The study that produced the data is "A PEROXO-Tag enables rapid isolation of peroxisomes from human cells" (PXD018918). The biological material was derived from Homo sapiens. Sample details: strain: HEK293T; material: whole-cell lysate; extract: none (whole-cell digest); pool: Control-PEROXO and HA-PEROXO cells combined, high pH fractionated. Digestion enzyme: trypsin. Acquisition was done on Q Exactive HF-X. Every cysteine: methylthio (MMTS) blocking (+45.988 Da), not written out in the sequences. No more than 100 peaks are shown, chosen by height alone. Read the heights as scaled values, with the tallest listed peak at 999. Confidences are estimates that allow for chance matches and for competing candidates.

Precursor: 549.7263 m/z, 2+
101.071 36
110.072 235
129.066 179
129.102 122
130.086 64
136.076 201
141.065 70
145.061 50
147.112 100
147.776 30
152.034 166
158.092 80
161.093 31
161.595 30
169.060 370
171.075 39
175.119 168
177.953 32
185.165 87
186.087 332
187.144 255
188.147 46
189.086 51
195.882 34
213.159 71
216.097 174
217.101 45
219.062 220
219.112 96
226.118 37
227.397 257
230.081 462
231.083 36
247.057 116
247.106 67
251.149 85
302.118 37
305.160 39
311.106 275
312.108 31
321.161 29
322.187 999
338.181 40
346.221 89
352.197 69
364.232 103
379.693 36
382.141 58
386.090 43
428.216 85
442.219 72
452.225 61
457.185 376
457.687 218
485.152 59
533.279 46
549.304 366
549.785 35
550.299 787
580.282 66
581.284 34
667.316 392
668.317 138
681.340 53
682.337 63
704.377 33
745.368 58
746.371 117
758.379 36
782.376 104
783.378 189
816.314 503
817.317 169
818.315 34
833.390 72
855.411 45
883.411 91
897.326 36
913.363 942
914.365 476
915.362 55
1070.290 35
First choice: GQPCSQNYR [0.99]
PTMs: only the fixed ones
Precursor error: -0.2 ppm
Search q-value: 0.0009
Source protein: Inorganic pyrophosphatase 2, mitochondrial (PPA2, Q9H2U2)
Protein positions: 41-49
Taxon: Homo sapiens
Residues whose order the peaks leave open: G1-Q2
Peak identities:
- imm(Q), 101.071
- imm(Y), 136.076
- a2+, 158.092
- b2-NH3+, 169.060
- y1+, 175.119
- b2+, 186.087
- y2+, 338.181
- y3+, 452.225
- y7++, 457.185
- y7++ M+1, 457.687
- y4+, 580.282
- y4+ M+1, 581.284
- y5+, 667.316
- y5+ M+1, 668.317
- y6+, 816.314
- y6+ M+1, 817.317
- y6+ M+2, 818.315
- y7+, 913.363
- y7+ M+1, 914.365
- y7+ M+2, 915.362